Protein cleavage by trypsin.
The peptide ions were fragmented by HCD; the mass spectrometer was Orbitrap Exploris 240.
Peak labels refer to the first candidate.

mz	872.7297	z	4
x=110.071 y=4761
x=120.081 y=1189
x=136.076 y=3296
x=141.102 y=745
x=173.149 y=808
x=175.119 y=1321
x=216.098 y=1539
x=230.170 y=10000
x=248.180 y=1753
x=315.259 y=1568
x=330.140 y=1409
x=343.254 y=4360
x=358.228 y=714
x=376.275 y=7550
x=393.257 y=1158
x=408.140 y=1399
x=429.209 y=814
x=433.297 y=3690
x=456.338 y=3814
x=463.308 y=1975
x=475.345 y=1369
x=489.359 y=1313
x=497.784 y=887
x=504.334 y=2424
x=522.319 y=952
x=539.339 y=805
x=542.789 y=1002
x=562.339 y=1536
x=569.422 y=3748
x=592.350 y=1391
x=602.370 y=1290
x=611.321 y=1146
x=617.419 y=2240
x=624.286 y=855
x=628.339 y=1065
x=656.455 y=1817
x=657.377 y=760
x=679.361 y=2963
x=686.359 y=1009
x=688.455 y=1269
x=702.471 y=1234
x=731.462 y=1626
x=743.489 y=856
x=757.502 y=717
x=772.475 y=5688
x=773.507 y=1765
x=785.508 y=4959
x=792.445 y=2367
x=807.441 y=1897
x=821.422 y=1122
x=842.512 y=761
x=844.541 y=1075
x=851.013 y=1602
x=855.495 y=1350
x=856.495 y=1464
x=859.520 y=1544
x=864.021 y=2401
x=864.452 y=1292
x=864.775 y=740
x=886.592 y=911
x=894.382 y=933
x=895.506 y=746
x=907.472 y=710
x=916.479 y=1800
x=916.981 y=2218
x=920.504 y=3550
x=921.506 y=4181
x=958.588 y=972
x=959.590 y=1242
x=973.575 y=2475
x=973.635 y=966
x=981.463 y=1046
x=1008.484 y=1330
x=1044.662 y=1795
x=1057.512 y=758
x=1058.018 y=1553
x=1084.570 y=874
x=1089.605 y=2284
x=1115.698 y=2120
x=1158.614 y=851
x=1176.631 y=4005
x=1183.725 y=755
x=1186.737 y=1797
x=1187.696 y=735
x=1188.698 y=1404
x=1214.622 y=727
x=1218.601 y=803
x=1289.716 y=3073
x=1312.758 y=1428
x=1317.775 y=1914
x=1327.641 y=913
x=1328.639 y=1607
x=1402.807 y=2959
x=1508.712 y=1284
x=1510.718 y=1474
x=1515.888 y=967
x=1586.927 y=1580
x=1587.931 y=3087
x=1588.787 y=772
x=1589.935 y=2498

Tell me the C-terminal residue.
Lysine, written K.

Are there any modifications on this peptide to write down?
Yes, it is modified: a TMT 6/10/11-plex tag on the N-terminus, carbamidomethylation on C2, a TMT 6/10/11-plex tag on K11 and a TMT 6/10/11-plex tag on K23.

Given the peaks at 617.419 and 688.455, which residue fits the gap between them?
The match is alanine (A): gap 71.036, residue mass 71.037.

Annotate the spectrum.
y1 (376.275) | y2 (489.359) | y3 (617.419) | y4 (688.455) | y5 (785.508) | y5++ (393.257) | b1 (343.254) | b6 (981.463) | b8++ (624.286) | b11++ (916.479) | b11+++ (611.321) | b13+++ (686.359) | b16+++ (821.422) | b11-H2O++ (907.472) | a1 (315.259) | immonium H (110.071) | immonium Y (136.076) | intact tag (230.170) | b11++ isotope (916.981)

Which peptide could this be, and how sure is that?
(tmt)-LC(cam)YNSNHENLK(tmt)PQYLEQLPAQLK(tmt)
Conf.: 0.99

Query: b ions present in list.
b1, b6, b8, b11, b13 and b16.

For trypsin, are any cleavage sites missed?
Zero missed sites.

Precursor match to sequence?
The m/z calculates to 872.7298, so the error is -0.1 ppm.